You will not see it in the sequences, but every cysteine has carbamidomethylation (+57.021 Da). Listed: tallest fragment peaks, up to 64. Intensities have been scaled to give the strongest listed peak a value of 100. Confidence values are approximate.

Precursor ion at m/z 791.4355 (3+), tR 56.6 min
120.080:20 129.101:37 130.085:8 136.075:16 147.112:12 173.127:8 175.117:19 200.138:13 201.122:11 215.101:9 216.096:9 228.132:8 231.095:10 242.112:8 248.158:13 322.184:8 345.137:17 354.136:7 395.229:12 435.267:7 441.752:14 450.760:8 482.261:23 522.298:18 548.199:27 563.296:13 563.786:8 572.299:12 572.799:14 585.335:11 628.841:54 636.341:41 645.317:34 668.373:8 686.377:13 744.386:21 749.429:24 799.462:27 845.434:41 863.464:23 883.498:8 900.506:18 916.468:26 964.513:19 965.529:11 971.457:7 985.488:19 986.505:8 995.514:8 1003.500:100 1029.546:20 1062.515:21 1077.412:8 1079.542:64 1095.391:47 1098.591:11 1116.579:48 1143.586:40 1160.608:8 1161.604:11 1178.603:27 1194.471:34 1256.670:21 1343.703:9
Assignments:
120.080 b2-H2O(2+)
129.101 y1-H2O
130.085 y1-NH3
136.075 Y immonium
147.112 y1
173.127 int. SL-CO
200.138 int. NL-CO
201.122 int. SL
216.096 int. QS
228.132 int. NL
231.095 int. TE
248.158 y2
345.137 int. TEN
395.229 y3
441.752 b8-H2O(2+)
450.760 b8(2+)
482.261 y4
563.296 b10-H2O(2+)
563.786 b10-NH3(2+)
572.299 b10(2+)
572.799 b10(2+) M+1
585.335 b5
628.841 b11(2+)
645.317 y5
668.373 b6-H2O
686.377 b6
744.386 y6
799.462 b7
845.434 y7
900.506 b8
916.468 y8
985.488 y9-H2O
1003.500 y9
1029.546 b9
1116.579 y10
1143.586 b10
1256.670 b11
1343.703 y12
Peptide call: KQQSLTLTENLLSATVYSFTK
Probability: 0.90
Modified residues: none
Calculated monoisotopic mass: 2371.2635 Da

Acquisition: The enzyme used for digestion was trypsin. Fragmentation: HCD; instrument: Orbitrap Exploris 480.